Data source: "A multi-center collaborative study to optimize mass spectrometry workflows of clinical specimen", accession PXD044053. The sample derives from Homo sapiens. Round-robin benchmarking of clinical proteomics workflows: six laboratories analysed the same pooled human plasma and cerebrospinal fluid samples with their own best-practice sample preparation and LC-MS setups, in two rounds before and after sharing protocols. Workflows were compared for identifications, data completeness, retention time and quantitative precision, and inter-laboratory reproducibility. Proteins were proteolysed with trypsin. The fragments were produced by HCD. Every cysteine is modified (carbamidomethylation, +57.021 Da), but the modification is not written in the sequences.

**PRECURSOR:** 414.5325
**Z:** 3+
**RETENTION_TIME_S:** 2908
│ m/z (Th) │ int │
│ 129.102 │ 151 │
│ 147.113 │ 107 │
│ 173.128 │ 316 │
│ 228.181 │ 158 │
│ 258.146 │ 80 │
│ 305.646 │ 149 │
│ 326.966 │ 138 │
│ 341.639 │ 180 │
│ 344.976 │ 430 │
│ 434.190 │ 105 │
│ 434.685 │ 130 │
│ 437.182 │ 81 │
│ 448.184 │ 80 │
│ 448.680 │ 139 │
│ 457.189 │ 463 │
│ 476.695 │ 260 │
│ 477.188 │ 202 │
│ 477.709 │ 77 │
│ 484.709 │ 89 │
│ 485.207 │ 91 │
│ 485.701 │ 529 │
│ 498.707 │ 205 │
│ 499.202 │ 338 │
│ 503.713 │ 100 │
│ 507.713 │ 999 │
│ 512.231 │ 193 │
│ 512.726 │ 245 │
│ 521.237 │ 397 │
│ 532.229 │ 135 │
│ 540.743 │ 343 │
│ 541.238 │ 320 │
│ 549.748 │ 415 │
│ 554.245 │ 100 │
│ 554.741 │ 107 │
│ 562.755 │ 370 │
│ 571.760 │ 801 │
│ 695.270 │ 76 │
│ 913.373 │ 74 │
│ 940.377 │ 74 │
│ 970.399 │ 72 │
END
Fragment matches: y9²⁺ at 571.760, y8²⁺ at 521.237, y9-H2O²⁺ at 562.755, a2 at 173.128, y8-NH3²⁺ at 512.726, y8-H2O²⁺ at 512.231, y1-H2O at 129.102, y1 at 147.113, y2-NH3 at 258.146, y5-H2O at 695.270
Call: VTSIQDWVQK with a calcium ion in place of two protons (+37.947 Da); the site is not settled - very weak, 35%